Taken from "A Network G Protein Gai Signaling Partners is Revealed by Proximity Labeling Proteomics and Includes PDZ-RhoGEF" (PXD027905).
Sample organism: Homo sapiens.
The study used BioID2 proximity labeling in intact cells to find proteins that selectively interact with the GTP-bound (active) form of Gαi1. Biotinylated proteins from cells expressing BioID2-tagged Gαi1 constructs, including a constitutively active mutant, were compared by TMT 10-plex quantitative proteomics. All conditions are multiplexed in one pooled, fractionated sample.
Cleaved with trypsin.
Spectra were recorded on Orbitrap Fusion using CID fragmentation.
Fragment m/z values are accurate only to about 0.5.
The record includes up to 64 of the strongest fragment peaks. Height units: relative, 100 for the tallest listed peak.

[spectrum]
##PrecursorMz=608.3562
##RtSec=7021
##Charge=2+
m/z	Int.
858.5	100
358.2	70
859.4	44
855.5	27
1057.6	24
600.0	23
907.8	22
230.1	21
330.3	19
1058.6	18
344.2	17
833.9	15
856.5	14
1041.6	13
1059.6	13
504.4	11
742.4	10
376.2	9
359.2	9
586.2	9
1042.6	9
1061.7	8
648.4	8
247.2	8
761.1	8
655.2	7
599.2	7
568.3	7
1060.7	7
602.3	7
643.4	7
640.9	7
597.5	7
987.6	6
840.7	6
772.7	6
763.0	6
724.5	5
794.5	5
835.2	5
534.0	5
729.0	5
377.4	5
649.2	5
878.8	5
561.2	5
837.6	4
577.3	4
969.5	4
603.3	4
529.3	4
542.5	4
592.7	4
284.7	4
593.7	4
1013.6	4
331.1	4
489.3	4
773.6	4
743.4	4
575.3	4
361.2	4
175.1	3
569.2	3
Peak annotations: 858.5 y7 | 358.2 b1 | 859.4 y7 13C | 855.5 b6 | 330.3 a1 | 344.2 y2-NH3 | 856.5 b6 13C | 1041.6 b7 | 742.4 b5 | 359.2 b1 13C | 1042.6 b7 13C | 648.4 y5 | 568.3 b3 | 724.5 b5-H2O | 837.6 b6-H2O | 1013.6 a7 | 361.2 y2 | 175.1 y1 | 569.2 b3 13C
Top hit: [TMT6plex]-QPLSSLWR - high
PTMs: a TMT 6/10/11-plex tag on the N-terminus
Precursor error: +0.3 ppm
Matched intensity: 51%
From protein: S-adenosylmethionine-dependent nucleotide dehydratase RSAD2 (RSAD2, Q8WXG1)
Position in protein: 19-26
Taxon: Homo sapiens
Order taken from the database: P2-L3